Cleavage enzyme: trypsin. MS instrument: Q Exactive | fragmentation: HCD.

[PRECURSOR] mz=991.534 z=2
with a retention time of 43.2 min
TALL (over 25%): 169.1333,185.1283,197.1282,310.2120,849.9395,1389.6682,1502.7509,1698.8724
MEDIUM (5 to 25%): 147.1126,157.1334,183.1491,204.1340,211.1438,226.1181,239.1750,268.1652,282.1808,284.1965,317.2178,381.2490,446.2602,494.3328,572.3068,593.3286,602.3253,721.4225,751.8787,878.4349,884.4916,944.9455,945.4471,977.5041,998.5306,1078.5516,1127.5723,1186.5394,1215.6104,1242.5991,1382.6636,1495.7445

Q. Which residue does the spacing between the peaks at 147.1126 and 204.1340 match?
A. With a residue mass of 57.0215, glycine (G) matches the gap of 57.0214.

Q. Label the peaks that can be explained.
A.
147.1126 → y1
204.1340 → y2
317.2178 → y3
446.2602 → y4
593.3286 → y5
721.4225 → y6
884.4916 → y7
998.5306 → y8
1127.5723 → y9
1242.5991 → y10
1389.6682 → y11
1502.7509 → y12
751.8787 → y12++
1698.8724 → y14
849.9395 → y14++
185.1283 → b2
284.1965 → b3
381.2490 → b4
157.1334 → a2
169.1333 → internal-VP-CO
197.1282 → internal-VP
268.1652 → internal-AVP
310.2120 → internal-PVI
572.3068 → internal-PVIFD

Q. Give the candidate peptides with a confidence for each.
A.
  LAVPVIFDENYKFELGK: 99%

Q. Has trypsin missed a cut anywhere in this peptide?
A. Missed after K12; count 1.

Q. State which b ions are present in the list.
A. b2, b3 and b4.

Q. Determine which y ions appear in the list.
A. y1, y2, y3, y4, y5, y6, y7, y8, y9, y10, y11, y12 and y14.

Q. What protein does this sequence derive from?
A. Transketolase central region (Cthe_2705, A3DIX5, Acetivibrio thermocellus), residues 165 to 181.